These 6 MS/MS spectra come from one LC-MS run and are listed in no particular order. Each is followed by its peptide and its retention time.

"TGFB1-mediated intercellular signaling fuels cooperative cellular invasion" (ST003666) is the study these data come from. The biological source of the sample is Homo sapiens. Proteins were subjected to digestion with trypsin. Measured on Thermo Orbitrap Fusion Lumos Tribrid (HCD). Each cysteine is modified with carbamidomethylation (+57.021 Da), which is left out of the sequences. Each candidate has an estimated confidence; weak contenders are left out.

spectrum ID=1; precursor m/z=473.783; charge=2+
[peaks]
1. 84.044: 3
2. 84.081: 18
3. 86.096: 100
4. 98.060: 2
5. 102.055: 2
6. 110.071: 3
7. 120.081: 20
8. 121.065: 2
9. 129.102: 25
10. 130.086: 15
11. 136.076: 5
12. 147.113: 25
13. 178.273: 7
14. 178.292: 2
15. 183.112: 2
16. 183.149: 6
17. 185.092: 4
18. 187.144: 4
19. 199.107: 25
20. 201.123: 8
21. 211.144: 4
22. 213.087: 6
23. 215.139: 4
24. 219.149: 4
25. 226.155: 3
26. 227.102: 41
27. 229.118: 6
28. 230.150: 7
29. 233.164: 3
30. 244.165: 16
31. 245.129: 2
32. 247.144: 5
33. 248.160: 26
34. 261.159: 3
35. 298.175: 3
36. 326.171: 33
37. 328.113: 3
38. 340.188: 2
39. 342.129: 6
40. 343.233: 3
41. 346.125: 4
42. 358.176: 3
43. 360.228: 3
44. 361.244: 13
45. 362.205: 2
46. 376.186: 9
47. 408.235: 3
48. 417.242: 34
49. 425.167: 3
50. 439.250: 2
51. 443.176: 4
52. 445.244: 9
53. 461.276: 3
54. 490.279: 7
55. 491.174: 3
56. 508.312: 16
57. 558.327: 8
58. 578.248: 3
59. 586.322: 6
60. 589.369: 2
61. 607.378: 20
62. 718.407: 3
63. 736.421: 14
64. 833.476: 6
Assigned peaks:
y1: 147.113
y2: 248.160
y3: 361.244
y4: 508.312
y5: 607.378
y6: 736.421
y7: 833.476
y7²⁺: 417.242
b2: 211.144
b3: 340.188
b4: 439.250
b5: 586.322
y1-H2O: 129.102
y1-NH3: 130.086
y2-H2O: 230.150
y3-H2O: 343.233
y5-H2O: 589.369
y6-H2O: 718.407
y7-H2O²⁺: 408.235
a2: 183.149
a5: 558.327
internal LT-CO: 187.144
internal PE-CO: 199.107
internal EV-CO: 201.123
internal LT: 215.139
internal VF-CO: 219.149
internal PE: 227.102
internal EV: 229.118
internal FL-CO: 233.164
internal VF: 247.144
internal FL: 261.159
internal PEV: 326.171
internal EVF-H2O: 358.176
internal VFL: 360.228
internal FLT: 362.205
internal EVF: 376.186
internal VFLT: 461.276
immonium E-H2O: 84.044
immonium K-NH3: 84.081
immonium L/I: 86.096
immonium E: 102.055
immonium F: 120.081
Leading candidate: IPEVFLTK (99%)
RT (min): 29.2

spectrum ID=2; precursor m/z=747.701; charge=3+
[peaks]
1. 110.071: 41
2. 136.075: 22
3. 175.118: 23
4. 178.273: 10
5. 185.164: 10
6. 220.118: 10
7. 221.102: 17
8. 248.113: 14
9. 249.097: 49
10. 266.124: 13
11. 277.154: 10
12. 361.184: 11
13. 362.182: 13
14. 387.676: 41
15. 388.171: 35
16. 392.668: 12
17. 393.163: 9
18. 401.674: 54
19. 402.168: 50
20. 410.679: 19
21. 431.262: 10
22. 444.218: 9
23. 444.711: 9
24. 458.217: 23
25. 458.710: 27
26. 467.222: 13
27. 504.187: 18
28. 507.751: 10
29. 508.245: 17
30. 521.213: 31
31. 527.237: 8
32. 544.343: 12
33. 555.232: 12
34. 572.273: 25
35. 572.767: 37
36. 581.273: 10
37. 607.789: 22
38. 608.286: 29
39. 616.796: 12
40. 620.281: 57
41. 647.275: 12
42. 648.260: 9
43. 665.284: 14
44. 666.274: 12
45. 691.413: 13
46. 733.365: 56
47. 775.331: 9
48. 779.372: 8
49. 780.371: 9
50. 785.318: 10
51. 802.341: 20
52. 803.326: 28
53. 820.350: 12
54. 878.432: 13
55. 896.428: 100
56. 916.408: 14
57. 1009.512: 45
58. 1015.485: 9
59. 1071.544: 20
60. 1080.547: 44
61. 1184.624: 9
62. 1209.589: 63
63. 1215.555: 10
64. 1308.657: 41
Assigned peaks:
y1: 175.118
y3: 361.184
y4: 521.213
y5: 620.281
y6: 733.365
y7: 896.428
y8: 1009.512
y9: 1080.547
y10: 1209.589
y11: 1308.657
b2: 266.124
b7: 820.350
b7²⁺: 410.679
b8²⁺: 467.222
b10²⁺: 581.273
b11²⁺: 616.796
y4-NH3: 504.187
b2-H2O: 248.113
b2-NH3: 249.097
b3-NH3: 362.182
b6-H2O: 665.284
b7-H2O: 802.341
b7-NH3: 803.326
b7-H2O²⁺: 401.674
b7-NH3²⁺: 402.168
b8-NH3: 916.408
b8-H2O²⁺: 458.217
b8-NH3²⁺: 458.710
b9-NH3: 1015.485
b9-H2O²⁺: 507.751
b9-NH3²⁺: 508.245
b10-H2O²⁺: 572.273
b10-NH3²⁺: 572.767
b11-NH3: 1215.555
b11-H2O²⁺: 607.789
b11-NH3²⁺: 608.286
internal LY: 277.154
immonium H: 110.071
immonium Y: 136.075
Leading candidate: QHLCGSHLVEALYLVCGER (99%)
RT (min): 36.9

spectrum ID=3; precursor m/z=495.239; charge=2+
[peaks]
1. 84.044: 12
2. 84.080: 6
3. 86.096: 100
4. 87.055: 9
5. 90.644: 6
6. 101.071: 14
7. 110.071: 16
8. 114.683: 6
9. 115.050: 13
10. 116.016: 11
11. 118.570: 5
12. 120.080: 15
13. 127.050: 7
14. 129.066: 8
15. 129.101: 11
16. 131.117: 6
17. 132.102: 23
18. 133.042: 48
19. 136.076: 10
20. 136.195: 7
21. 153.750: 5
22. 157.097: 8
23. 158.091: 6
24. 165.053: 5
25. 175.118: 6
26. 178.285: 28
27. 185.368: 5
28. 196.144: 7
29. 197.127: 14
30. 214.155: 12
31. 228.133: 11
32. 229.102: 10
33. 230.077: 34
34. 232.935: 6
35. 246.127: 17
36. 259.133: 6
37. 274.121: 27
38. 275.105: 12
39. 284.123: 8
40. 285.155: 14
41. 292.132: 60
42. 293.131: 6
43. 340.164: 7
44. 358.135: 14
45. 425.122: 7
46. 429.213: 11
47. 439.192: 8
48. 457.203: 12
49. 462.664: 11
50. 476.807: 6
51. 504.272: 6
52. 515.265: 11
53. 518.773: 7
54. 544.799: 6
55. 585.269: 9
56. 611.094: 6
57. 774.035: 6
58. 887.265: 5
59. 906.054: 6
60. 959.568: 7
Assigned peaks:
y1: 132.102
y2: 292.132
b2: 115.050
b3: 230.077
b5: 358.135
b6: 457.203
y2-H2O: 274.121
y4-H2O: 515.265
b6-H2O: 439.192
a2: 87.055
internal AGV: 228.133
internal GVQ: 285.155
immonium Q-NH3: 84.044
immonium L/I: 86.096
immonium Q: 101.071
immonium C(cam): 133.042
Leading candidate: GGDAGVQICL (99%)
RT (min): 34.8

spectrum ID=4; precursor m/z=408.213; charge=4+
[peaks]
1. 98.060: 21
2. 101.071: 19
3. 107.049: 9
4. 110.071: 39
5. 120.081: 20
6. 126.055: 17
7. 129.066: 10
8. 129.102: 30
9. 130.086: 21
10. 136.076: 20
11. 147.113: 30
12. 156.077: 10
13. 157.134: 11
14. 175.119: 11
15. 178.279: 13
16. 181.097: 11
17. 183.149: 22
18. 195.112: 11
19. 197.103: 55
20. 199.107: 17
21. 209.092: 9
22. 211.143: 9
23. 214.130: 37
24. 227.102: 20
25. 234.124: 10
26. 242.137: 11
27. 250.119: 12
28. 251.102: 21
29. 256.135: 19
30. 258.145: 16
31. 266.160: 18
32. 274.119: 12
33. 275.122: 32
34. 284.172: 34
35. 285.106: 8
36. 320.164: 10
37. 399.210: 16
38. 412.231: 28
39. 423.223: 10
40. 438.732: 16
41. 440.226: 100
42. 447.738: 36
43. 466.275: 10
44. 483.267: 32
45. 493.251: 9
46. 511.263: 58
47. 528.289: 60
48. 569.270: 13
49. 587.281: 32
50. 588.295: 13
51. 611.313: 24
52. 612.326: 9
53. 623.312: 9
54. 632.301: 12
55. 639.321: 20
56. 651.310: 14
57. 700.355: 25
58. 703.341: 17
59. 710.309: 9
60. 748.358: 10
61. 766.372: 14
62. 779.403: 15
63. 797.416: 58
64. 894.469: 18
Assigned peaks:
y1: 147.113
y2: 284.172
y5: 587.281
y6³⁺: 234.124
y7: 797.416
y7²⁺: 399.210
y8: 894.469
y8²⁺: 447.738
b2: 214.130
b4: 440.226
b5: 511.263
b5²⁺: 256.135
b6: 639.321
b6²⁺: 320.164
y1-H2O: 129.102
y1-NH3: 130.086
y2-H2O: 266.160
y5-H2O: 569.270
y7-H2O: 779.403
y8-H2O²⁺: 438.732
b2-NH3: 197.103
b5-H2O: 493.251
a4: 412.231
a5: 483.267
internal PL-CO: 183.149
internal PP: 195.112
internal PE-CO: 199.107
internal PE-H2O: 209.092
internal PL: 211.143
internal PE: 227.102
internal PLSSEH: 651.310
immonium Q: 101.071
immonium H: 110.071
Leading candidate: GRPEAQPPPLSSEHK (99%)
RT (min): 5.3

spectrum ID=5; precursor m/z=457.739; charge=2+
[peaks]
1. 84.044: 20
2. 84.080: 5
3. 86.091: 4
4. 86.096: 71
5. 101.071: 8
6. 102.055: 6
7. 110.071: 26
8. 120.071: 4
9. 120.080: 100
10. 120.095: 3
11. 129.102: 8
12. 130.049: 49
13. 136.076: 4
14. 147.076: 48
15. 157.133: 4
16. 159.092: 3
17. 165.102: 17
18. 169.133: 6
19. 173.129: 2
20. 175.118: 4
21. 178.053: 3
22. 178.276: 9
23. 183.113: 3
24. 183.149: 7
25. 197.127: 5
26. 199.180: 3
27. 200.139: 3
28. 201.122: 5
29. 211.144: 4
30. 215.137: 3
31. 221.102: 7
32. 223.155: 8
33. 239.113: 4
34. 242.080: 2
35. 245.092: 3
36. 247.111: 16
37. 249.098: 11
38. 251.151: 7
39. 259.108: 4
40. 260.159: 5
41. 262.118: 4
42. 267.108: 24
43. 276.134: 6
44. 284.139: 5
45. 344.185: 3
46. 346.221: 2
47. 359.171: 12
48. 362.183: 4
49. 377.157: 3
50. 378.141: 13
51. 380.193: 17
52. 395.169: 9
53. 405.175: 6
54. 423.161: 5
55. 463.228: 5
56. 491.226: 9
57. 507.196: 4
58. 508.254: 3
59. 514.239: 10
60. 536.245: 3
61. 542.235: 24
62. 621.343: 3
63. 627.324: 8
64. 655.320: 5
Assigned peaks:
y1: 147.076
y2: 260.159
b2: 276.134
b3: 405.175
b4: 542.235
b5: 655.320
y1-NH3: 130.049
b2-NH3: 259.108
a4: 514.239
a5: 627.324
internal HI-CO: 223.155
internal EH-CO: 239.113
internal EH-H2O: 249.098
internal HI: 251.151
internal EH: 267.108
internal EHI-H2O: 362.183
internal QEH-H2O: 377.157
internal EHI: 380.193
internal QEH: 395.169
immonium E-H2O: 84.044
immonium L/I: 86.096
immonium Q: 101.071
immonium E: 102.055
immonium H: 110.071
immonium F: 120.080
Leading candidate: FQEHIIQ (90%)
RT (min): 14.5

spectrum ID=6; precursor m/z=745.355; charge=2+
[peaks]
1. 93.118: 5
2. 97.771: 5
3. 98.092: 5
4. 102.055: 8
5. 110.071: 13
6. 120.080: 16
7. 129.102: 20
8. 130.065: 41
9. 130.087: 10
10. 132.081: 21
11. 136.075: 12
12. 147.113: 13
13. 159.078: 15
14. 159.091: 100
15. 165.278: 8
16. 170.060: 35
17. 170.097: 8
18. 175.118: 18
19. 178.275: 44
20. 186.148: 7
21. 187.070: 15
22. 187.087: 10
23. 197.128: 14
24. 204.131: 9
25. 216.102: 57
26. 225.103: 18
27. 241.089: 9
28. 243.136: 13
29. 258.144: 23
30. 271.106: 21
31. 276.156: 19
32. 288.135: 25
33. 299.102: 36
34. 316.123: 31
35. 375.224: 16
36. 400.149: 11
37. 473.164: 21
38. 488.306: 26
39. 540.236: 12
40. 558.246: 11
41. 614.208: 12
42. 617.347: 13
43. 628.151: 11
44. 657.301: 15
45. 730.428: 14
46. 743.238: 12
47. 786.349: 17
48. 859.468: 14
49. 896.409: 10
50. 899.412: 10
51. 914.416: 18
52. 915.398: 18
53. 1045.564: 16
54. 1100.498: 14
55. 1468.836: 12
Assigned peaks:
y1: 147.113
y2: 276.156
y3: 375.224
y4: 488.306
y5: 617.347
y6: 730.428
y7: 859.468
b2: 316.123
y1-H2O: 129.102
y1-NH3: 130.087
y2-H2O: 258.144
a2: 288.135
immonium E: 102.055
immonium W: 159.091
Leading candidate: WEEGEELELVEK (99%)
RT (min): 32.8